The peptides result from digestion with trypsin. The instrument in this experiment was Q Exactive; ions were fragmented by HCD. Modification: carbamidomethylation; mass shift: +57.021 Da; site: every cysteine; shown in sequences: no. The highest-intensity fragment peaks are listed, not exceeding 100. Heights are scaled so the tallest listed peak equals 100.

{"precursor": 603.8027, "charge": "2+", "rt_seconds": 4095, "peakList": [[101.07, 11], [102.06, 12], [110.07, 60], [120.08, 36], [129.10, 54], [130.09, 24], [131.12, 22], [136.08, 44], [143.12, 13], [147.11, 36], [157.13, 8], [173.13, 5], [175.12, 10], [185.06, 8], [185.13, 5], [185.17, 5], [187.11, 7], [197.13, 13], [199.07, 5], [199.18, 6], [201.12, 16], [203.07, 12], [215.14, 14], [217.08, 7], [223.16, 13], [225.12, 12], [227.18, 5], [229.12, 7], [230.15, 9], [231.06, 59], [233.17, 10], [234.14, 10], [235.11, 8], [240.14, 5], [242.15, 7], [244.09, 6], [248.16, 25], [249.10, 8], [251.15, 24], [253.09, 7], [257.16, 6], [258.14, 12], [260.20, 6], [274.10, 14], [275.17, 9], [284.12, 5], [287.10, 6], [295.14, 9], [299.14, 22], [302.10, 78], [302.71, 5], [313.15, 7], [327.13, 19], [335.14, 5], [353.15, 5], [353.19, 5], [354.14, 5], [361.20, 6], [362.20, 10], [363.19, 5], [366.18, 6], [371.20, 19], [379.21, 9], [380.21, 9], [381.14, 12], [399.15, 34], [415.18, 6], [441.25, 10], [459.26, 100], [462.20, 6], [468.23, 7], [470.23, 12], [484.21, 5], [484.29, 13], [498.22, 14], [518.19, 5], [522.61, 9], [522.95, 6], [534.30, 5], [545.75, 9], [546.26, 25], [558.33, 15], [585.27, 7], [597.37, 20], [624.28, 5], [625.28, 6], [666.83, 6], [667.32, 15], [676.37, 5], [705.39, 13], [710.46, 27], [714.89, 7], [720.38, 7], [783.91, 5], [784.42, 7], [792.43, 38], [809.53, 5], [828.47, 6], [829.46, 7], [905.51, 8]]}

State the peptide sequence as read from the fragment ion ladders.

The uncharged mass of the precursor at m/z 603.8027 (2+) is 1205.591 Da.

y series, C-terminal end first, starting from the mass of water plus a proton (19.018):
y1 147.11: +128.09 = K
y2 275.17: +128.06 = Q
y4 459.26: +184.09 = a gap that could be P + S
y5 558.33: +99.07 = V
y6 705.39: +147.06 = F
y7 792.43: +87.04 = S
y8 905.51: +113.08 = L/I
Gap from the last y ion to MH+: 301.09 = a gap that could be D + W

b series | from N-terminus | start H+ (1.007):
b2 231.06: +230.05 = maybe D + D
b3 302.10: +71.04 = A
b4 415.18: +113.08 = L/I

So far the sequence reads [230.05]ALSFV[184.09]QK, with masses in place of the unread parts. L stands for leucine or isoleucine, which have the same mass.

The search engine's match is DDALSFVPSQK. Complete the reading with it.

DD accounts for the 230.05 gap (calc. 230.054).
PS accounts for the 184.09 gap (calc. 184.085).
The peptide's calculated mass is 1205.593 Da.

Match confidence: confident, 99%
Labelled peaks:
101.07  immonium Q
120.08  immonium F
129.10  y1-H2O
130.09  y1-NH3
147.11  y1
203.07  a2
231.06  b2
257.16  y2-H2O
258.14  y2-NH3
274.10  a3
275.17  y2
295.14  PSQ-H2O internal
302.10  b3
313.15  PSQ internal
415.18  b4
441.25  y4-H2O
459.26  y4
484.21  b5-H2O
558.33  y5
705.39  y6
792.43  y7
905.51  y8